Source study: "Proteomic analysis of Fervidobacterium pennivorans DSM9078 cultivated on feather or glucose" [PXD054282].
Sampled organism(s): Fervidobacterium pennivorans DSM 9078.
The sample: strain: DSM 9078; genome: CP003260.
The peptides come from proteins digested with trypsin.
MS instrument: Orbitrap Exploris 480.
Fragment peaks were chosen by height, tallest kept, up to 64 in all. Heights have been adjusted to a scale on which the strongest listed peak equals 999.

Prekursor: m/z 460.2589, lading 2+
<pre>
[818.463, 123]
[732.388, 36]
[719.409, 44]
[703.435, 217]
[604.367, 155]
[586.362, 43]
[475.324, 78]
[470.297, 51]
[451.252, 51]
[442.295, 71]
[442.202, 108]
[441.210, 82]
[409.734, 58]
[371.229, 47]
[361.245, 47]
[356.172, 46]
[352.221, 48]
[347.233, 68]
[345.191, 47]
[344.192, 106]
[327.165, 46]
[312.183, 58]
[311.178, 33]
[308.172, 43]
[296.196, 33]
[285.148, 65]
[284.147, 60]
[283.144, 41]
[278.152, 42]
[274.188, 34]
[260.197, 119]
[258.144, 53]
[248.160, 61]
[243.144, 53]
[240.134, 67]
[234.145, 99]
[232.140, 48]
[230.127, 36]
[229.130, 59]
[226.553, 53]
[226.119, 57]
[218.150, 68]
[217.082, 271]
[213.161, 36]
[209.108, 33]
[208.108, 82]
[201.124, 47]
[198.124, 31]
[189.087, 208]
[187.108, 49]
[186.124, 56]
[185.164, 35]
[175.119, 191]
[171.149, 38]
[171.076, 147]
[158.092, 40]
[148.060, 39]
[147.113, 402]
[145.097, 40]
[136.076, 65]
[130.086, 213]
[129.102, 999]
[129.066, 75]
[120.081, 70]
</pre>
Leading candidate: TDVEKLSK, high
PTMs: none
Calculated mass: 918.5022 Da
Matched intensity: 52%
Bond coverage: 7 of 7
From protein: S-layer protein (Ferpe_0956, H9UC23)
Location: 270-277
Protein's organism: Fervidobacterium pennivorans
Order taken from the database: none
Peak annotations: {"y(1)-H2O+": 129.102, "y(1)-NH3+": 130.086, "y(1)+": 147.113, "a(2)+": 189.087, "b(2)+": 217.082, "y(2)+": 234.145, "y(3)+": 347.233, "y(6)++": 352.221, "int. EKL": 371.229, "y(7)++": 409.734, "p-H2O++": 451.252, "int. VEKL": 470.297, "y(4)+": 475.324, "y(5)+": 604.367, "y(6)+": 703.435, "y(7)+": 818.463}